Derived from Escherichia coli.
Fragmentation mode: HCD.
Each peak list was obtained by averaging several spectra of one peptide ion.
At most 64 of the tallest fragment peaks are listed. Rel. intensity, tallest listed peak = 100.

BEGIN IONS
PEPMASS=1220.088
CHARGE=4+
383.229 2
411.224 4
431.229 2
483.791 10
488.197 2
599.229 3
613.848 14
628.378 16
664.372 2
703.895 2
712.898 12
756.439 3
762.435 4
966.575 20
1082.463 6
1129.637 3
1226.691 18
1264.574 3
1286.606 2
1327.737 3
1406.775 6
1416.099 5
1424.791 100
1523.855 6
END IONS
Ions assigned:
internal-PVDV: 411.224
y9++: 483.791
y11++: 613.848
y6: 628.378
y12++: 664.372
y13-H2O++: 703.895
y13++: 712.898
y7: 756.439
y14++: 762.435
y9: 966.575
y10: 1129.637
y11: 1226.691
y12: 1327.737
y13-H2O: 1406.775
b24++: 1416.099
y13: 1424.791
y14: 1523.855
Peptide: FM(+15.99)STAM(+15.99)FYPC(+57.02)NYGYINHTLSLDGDPVDVLVPTPYPLQPGSVIR
Probability correct: 60%